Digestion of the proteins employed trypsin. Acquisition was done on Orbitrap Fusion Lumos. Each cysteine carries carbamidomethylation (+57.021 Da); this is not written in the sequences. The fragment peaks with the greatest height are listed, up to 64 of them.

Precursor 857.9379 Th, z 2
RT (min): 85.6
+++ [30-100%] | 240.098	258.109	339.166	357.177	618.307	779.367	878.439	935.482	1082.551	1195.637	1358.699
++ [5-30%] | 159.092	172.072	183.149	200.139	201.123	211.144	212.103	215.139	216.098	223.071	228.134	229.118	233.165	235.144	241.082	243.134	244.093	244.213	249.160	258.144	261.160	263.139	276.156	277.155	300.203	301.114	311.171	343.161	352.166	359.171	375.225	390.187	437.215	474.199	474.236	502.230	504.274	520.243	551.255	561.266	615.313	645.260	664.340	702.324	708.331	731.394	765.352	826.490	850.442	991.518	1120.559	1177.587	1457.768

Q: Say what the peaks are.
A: {"y2 +EK": 276.156, "y3 +V": 375.225, "y5 +NE": 618.307, "y6 +I": 731.394, "y8 +GF": 935.482, "y9 +F": 1082.551, "y10 +L": 1195.637, "y11 +Y": 1358.699, "y12 +V": 1457.768, "b2 +EQ": 258.109, "b3 +V": 357.177, "b4 +Y": 520.243, "y2-H2O": 258.144, "b2-H2O": 240.098, "b2-NH3": 241.082, "b3-H2O": 339.166, "b4-H2O": 502.230, "b5-H2O": 615.313, "int(QV-CO)": 200.139, "int(EV-CO)": 201.123, "int(NE-CO)": 216.098, "int(QV)": 228.134, "int(EV)": 229.118, "int(LF-CO)": 233.165, "int(VY-CO)": 235.144, "int(NE)": 244.093, "int(YL-CO)": 249.160, "int(LF)": 261.160, "int(VY)": 263.139, "int(YL)": 277.155, "int(NEV)": 343.161, "int(FGF)": 352.166}

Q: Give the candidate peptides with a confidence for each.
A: EQVYLFGFINEVEK - near certain, 99%

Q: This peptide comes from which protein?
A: Uncharacterized protein (EHI_013190, C4LX85), residues 317 to 330.

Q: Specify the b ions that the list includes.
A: b2, b3 and b4.